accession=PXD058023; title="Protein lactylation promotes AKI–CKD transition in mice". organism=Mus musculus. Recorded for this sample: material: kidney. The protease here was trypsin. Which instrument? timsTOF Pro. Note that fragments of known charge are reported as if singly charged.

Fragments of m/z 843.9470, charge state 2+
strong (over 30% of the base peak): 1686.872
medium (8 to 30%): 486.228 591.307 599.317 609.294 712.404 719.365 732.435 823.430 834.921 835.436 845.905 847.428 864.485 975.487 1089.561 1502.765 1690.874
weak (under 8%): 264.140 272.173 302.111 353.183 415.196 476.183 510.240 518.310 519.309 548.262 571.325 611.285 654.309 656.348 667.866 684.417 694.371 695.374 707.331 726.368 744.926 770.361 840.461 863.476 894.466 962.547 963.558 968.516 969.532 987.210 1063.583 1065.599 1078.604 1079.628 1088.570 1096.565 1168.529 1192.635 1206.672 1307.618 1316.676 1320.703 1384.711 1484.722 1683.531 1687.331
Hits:
  AIWDLLQQQK[+86.0368]SDR | 0.90
Modifications: hydroxyisobutyrylation on K10; Monoisotopic mass: 1685.8737 Da; Bonds covered: 8 of 12; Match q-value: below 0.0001; Protein: Phospholipid-transporting ATPase ABCA3 (Abca3, Q8R420); Organism: Mus musculus; Order taken from the database: A1-I2, K10-R13
Marked peaks: [(302.11, "int WD"), (415.20, "int IWD"), (486.23, "b4"), (571.33, "a5"), (591.31, "y4"), (599.32, "b5"), (712.40, "b6"), (719.37, "y5"), (823.43, "b7-NH3"), (835.44, "precursor-NH3^2"), (840.46, "b7"), (847.43, "y6"), (968.52, "b8"), (975.49, "y7"), (1088.57, "y8"), (1096.57, "b9"), (1316.68, "y10"), (1484.72, "y11-H2O"), (1502.77, "y11"), (1686.87, "precursor")]